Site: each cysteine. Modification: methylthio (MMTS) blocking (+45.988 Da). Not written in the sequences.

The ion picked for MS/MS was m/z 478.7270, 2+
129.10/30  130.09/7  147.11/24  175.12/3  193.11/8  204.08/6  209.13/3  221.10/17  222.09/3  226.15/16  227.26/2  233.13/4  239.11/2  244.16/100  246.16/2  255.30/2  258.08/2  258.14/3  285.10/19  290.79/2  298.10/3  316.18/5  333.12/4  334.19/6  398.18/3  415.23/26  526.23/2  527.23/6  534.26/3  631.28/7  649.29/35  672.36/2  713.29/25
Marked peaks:
| m/z | ion |
|---|---|
| 147.11 | y1 +K |
| 244.16 | y2 +P |
| 672.36 | y6 |
| 285.10 | b2 +HM[Oxidation] |
| 398.18 | b3 +L |
| 527.23 | b4 +E |
| 713.29 | b6 +AD |
| 129.10 | y1-H2O |
| 130.09 | y1-NH3 |
| 226.15 | y2-H2O |
| 221.10 | b2-CH4SO |
| 334.19 | b3-CH4SO |
| 534.26 | b5-CH4SO |
| 649.29 | b6-CH4SO |
Candidate sequences:
- HM[Oxidation]LEADPK (prob. 99%)
Modifications: oxidation on M2
Elemental formula: C40H65N11O14S
Calculated mass: 955.4433 Da
Precursor mass error: -4.0 ppm
Intensity explained: 77%
Bonds covered: 5 of 7
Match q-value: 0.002
Protein: non-specific serine/threonine protein kinase (AXG93_3052s1160, A0A176WKW2)
Residues: 380-387
Taxon: Marchantia polymorpha

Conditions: Species: Marchantia polymorpha. Protein digestion was performed with trypsin. Fragment spectra were generated by HCD and measured on Orbitrap Exploris 480.